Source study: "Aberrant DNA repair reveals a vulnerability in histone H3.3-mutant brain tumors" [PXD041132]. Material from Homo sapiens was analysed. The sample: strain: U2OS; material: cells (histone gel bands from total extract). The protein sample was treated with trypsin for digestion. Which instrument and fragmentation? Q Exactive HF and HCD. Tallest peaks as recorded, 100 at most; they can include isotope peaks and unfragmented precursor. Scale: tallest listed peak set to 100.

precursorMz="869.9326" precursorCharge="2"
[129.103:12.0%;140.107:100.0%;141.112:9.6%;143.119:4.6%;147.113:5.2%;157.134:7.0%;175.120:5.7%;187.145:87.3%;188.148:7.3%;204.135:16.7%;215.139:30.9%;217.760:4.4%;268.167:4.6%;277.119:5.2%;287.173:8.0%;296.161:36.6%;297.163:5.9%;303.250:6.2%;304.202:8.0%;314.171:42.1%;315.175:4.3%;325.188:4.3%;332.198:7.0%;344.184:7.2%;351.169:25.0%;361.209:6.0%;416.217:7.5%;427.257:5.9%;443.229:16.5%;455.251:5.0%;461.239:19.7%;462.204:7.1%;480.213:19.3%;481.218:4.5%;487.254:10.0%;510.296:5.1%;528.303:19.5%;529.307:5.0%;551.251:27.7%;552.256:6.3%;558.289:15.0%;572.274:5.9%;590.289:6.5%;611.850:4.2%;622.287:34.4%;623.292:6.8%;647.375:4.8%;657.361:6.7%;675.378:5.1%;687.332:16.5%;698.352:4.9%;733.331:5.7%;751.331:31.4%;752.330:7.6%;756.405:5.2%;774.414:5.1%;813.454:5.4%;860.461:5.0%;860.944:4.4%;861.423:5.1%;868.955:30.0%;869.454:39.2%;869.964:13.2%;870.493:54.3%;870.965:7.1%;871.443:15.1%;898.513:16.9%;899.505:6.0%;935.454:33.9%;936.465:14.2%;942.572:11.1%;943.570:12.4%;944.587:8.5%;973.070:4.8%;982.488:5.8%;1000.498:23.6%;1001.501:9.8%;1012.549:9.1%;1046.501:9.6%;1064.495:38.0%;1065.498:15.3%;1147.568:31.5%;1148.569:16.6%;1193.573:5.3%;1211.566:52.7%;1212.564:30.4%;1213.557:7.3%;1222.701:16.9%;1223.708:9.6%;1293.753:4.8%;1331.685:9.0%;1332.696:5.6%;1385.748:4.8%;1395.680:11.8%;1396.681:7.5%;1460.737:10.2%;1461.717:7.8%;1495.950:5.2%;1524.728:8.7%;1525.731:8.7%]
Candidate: TIEK(+56.03)FEK(+56.03)EAAEM(+15.99)GK (probable)
Modified residues: propionylation on K4, propionylation on K7 and oxidation on M12; Formula: C76H123N17O27S; Calculated mass: 1737.8495 Da; Matched intensity: 65%; Bonds covered: 12 of 13; Order not fixed by the main ion series: T1-I2
Annotated peaks: 129.103 y1-H2O+, 147.113 y1+, 187.145 a2+, 188.148 a2+ isotope, 204.135 y2+, 215.139 b2+, 277.119 int(FE), 287.173 y3-CH4SO+, 296.161 int(EK(+56.03)-H2O), 297.163 int(EK(+56.03)-H2O) isotope, 304.202 int(K(+56.03)F-CO), 314.171 int(EK(+56.03)), 315.175 int(EK(+56.03)) isotope, 332.198 int(K(+56.03)F), 344.184 b3+, 351.169 y3+, 416.217 y4-CH4SO+, 427.257 int(IEK(+56.03)), 443.229 int(EK(+56.03)F-H2O), 461.239 int(EK(+56.03)F), 462.204 y4-H2O+, 480.213 y4+, 481.218 y4+ isotope, 487.254 y5-CH4SO+, 510.296 b4-H2O+, 528.303 b4+, 529.307 b4+ isotope, 551.251 y5+, 552.256 y5+ isotope, 558.289 y6-CH4SO+, 622.287 y6+, 623.292 y6+ isotope, 647.375 a5+, 657.361 b5-H2O+, 675.378 b5+, 687.332 y7-CH4SO+, 698.352 y11++, 751.331 y7+, 752.330 y7+ isotope, 861.423 precursor-NH3++, 935.454 y8+, 936.465 y8+ isotope, 1000.498 y9-CH4SO+, 1001.501 y9-CH4SO+ isotope, 1064.495 y9+, 1065.498 y9+ isotope, 1147.568 y10-CH4SO+, 1148.569 y10-CH4SO+ isotope, 1211.566 y10+, 1212.564 y10+ isotope, 1331.685 y11-CH4SO+, 1332.696 y11-CH4SO+ isotope, 1395.680 y11+, 1396.681 y11+ isotope, 1460.737 y12-CH4SO+, 1524.728 y12+, 1525.731 y12+ isotope